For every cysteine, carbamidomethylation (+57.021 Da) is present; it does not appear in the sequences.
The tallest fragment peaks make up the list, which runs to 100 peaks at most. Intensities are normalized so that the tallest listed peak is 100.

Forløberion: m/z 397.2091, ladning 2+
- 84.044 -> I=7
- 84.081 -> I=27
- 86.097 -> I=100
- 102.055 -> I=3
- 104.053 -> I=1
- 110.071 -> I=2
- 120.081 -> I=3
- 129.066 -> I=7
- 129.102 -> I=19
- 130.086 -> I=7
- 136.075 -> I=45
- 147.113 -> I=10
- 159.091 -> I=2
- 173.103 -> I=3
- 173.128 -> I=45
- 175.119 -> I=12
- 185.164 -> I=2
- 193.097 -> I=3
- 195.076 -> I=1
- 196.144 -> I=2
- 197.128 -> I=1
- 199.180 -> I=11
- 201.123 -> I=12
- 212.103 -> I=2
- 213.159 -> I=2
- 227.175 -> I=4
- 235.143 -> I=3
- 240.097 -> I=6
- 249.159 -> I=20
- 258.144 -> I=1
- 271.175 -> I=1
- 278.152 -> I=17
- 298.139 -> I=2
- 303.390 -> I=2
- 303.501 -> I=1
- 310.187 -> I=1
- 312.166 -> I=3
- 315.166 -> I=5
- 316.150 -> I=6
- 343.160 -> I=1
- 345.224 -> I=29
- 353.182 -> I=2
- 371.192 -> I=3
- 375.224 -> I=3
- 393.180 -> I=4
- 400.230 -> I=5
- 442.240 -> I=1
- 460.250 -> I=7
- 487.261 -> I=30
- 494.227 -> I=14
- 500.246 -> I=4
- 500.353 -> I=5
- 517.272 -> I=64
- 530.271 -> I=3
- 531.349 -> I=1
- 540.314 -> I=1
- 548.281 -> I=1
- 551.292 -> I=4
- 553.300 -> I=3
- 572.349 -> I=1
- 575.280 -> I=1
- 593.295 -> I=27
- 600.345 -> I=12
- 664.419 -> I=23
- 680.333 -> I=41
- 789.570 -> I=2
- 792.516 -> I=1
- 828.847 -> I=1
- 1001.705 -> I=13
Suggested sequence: SLVTDMK
Estimated confidence: 95%
Modified residues: none | Calculated mass: 792.4051 Da | Mass error: -1.9 ppm | Explained intensity: 41% | Bonds covered: 5 of 6 | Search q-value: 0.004 | Order not fixed by the main ion series: S1-L2
Fragment annotation:
* 86.097 = Imm-L/I
* 173.128 = a2+
* 593.295 = y5+
* 84.081 = Imm-K-NH3
* 129.102 = y1-H2O+
* 278.152 = y2+
* 494.227 = y4+
* 201.123 = b2+
* 147.113 = y1+
* 130.086 = y1-NH3+
* 316.150 = internal VTD
* 393.180 = y3+
* 298.139 = internal VTD-H2O
* 104.053 = Imm-M
* 575.280 = y5-H2O+

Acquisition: Sampled organism(s): Schistosoma mansoni. The sample: material: esophageal fragment of adult worm; time: adult, 45 days after mouse infection. Proteins were subjected to digestion with trypsin. These spectra were measured on Q Exactive HF.